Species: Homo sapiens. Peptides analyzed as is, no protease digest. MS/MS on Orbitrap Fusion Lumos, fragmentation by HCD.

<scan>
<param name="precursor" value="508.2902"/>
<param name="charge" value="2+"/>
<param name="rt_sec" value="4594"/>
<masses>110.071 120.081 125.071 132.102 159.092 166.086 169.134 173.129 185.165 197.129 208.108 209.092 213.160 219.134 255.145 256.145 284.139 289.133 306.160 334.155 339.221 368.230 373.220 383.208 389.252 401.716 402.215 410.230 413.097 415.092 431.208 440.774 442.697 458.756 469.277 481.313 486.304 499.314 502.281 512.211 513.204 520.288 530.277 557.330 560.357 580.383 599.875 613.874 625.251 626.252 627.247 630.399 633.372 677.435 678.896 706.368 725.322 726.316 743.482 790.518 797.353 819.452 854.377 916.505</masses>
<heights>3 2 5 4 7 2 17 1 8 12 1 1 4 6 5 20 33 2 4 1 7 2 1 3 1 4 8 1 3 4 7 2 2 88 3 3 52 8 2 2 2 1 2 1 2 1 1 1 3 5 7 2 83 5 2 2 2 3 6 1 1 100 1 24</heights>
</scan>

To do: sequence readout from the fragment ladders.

With a charge of 2+, the precursor at m/z 508.2902 amounts to 1014.566 Da as a neutral molecule.

The y series is read from the C-terminus and starts from water plus a proton (19.018):
y1 132.102: +113.084 = L/I
y3 389.252: +257.150 = possibly E + K, or R + T (order not shown)
y4 486.304: +97.052 = P
y5 633.372: +147.068 = F
y6 819.452: +186.080 = W
y7 916.505: +97.053 = P
How far from the last y ion to MH+? 99.07 = V

b-ion ladder, read starting at the N-terminus, from a single proton (1.007):
b2 197.129: +196.122 = possibly P + V (order not shown)
b3 383.208: +186.079 = W
b4 530.277: +147.069 = F

Reading, N- to C-terminus: VPWFP<gap 257.150>L (unresolved stretches are given as masses). Read L as L or I.

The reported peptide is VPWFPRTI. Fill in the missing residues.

257.150 Da is RT, whose residues add up to 257.149.
Total: 1014.565 Da calculated, 1014.566 Da from the precursor.

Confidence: 0.99
Peak annotations:
ion	m/z
imm(F)	120.081
y1	132.102
imm(W)	159.092
a2	169.134
b2	197.129
PW-CO internal	256.145
PW internal	284.139
WF-CO internal	306.160
WF internal	334.155
b3	383.208
y3	389.252
y6-NH3(2+)	401.716
y6(2+)	410.230
PWF internal	431.208
y7(2+)	458.756
y4-NH3	469.277
y4	486.304
a4	502.281
b4	530.277
y5	633.372
y6	819.452
y7	916.505
Likely also present: QPLPVILHV (2+), giving y2 255.145, y3 368.230, y4 481.313, y5 580.383, y6 677.435, y7 790.518